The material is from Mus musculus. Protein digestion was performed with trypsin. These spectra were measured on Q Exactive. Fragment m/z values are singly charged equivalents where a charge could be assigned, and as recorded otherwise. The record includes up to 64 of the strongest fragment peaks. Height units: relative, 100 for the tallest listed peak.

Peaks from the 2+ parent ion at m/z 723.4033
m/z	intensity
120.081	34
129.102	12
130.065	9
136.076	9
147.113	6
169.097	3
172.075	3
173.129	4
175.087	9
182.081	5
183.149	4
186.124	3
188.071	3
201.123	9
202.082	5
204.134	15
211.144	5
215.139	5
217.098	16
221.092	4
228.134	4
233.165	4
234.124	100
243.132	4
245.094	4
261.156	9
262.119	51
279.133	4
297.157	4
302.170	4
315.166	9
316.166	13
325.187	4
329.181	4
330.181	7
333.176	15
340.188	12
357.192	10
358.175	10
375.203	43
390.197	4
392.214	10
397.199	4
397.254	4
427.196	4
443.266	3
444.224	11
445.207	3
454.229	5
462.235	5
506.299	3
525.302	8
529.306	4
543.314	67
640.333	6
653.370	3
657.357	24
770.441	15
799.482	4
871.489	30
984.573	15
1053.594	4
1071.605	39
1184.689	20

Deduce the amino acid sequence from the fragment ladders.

The neutral mass is 1444.792 Da for the 2+ precursor at m/z 723.4033.

Series: y; read from: C-terminus; start: water plus a proton (19.018):
y1 147.113: +128.095 = K
y2 204.134: +57.021 = G
y3 333.176: +129.042 = E
y5 543.314: +210.138 = maybe L/I + P; order not shown
y6 657.357: +114.043 = N
y7 770.441: +113.084 = L/I
y8 871.489: +101.048 = T
y9 984.573: +113.084 = L/I
y10 1071.605: +87.032 = S
y11 1184.689: +113.084 = L/I
The last y ion falls 261.11 short of MH+, which corresponds to maybe F + N; order not shown

Series: b; read from: N-terminus; start: a proton (1.007):
b2 262.119: +261.112 = maybe F + N; order not shown
b3 375.203: +113.084 = L/I
b4 462.235: +87.032 = S

Putting the steps together: <gap 261.112>LSLTLN<gap 210.138>EGK. This is not a full sequence. Mass does not tell L from I, so L stands for either.

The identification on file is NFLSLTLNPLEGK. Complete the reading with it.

261.112 Da is NF, whose residues add up to 261.111.
210.138 Da is PL, whose residues add up to 210.137.
Peptide mass: 1444.793 Da (calculated).

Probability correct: 99%
Annotated peaks: 120.081 -> imm(F); 129.102 -> y1-H2O; 147.113 -> y1; 173.129 -> internal LS-CO; 183.149 -> internal PL-CO; 186.124 -> y2-H2O; 201.123 -> internal LS; 204.134 -> y2; 211.144 -> internal PL; 215.139 -> internal LT; 228.134 -> internal LN; 234.124 -> a2; 245.094 -> b2-NH3; 262.119 -> b2; 302.170 -> internal SLT; 315.166 -> y3-H2O; 325.187 -> internal LNP; 329.181 -> y6^2; 333.176 -> y3; 340.188 -> internal PLE; 357.192 -> b3-H2O; 358.175 -> b3-NH3; 375.203 -> b3; 444.224 -> b4-H2O; 445.207 -> b4-NH3; 454.229 -> internal NPLE; 462.235 -> b4; 525.302 -> y5-H2O; 543.314 -> y5; 640.333 -> y6-NH3; 657.357 -> y6; 770.441 -> y7; 871.489 -> y8; 984.573 -> y9; 1053.594 -> y10-H2O; 1071.605 -> y10; 1184.689 -> y11